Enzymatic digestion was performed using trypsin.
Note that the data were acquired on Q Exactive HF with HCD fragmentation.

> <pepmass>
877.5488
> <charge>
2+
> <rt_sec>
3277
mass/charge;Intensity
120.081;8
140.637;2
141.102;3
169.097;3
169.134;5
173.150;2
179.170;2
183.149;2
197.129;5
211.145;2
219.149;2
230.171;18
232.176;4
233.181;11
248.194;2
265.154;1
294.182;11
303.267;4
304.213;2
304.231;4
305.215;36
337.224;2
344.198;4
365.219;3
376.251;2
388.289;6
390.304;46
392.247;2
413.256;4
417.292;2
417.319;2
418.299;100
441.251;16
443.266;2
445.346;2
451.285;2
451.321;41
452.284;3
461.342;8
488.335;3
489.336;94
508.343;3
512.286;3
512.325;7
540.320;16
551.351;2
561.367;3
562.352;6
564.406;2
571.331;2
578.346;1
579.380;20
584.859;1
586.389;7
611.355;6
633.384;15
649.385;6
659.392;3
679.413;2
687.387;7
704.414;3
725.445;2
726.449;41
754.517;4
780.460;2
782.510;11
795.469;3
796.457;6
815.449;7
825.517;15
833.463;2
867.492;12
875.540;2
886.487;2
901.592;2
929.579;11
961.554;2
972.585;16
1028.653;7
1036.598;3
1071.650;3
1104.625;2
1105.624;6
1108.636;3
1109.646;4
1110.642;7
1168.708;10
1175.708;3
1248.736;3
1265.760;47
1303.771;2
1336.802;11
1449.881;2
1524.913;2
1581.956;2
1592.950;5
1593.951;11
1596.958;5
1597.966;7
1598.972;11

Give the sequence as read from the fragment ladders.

The precursor ion at m/z 877.5488 carries charge 2+, so its neutral mass is 1753.083 Da.

The y series goes from the C-terminus, and its starting value is water plus a proton (19.018):
y1 451.321: +432.303 = K(+304.21)
y2 579.380: +128.059 = Q
y3 726.449: +147.069 = F
y4 825.517: +99.068 = V
y5 972.585: +147.068 = F
y6 1071.650: +99.065 = V
y7 1168.708: +97.058 = P
y8 1265.760: +97.052 = P
y9 1336.802: +71.042 = A
Subtract the last y ion from the whole peptide (MH+): 417.29 = L/I with the terminal +304.21

b fragments, read from the N-terminus, starting with one proton (1.007):
b1 418.299: +417.292 = L/I with the terminal +304.21
b2 489.336: +71.037 = A
b3 586.389: +97.053 = P
b5 782.510: +196.121 = possibly P + V
b6 929.579: +147.069 = F
b7 1028.653: +99.074 = V
b8 1175.708: +147.055 = F
b9 1303.771: +128.063 = Q
From: last b ion; to: whole peptide (MH+ - H2O); difference: 432.31 = K(+304.21)

The matching peptide is [TMTpro]-IAPPVFVFQK[TMTpro]; 1753.079 Da is its calculated mass. The mass differences alone cannot distinguish L from I.

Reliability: 99%
Peaks accounted for: 120.08 imm(F), 141.10 internal AP-CO, 169.10 internal AP, 169.13 internal PV-CO, 197.13 internal PV, 294.18 internal PPV, 305.22 whole tag, 344.20 internal PVF, 365.22 internal APPV, 390.30 a1, 418.30 b1, 441.25 internal PPVF, 443.27 internal PVFV, 451.32 y1, 461.34 a2, 489.34 b2, 540.32 internal PPVFV, 561.37 y2-H2O, 562.35 y2-NH3, 579.38 y2, 584.86 y7 2+, 586.39 b3, 633.38 y8 2+, 687.39 internal PPVFVF, 726.45 y3, 754.52 a5, 782.51 b5, 825.52 y4, 929.58 b6, 972.59 y5, 1028.65 b7, 1071.65 y6, 1168.71 y7, 1175.71 b8, 1248.74 y8-NH3, 1265.76 y8, 1303.77 b9, 1336.80 y9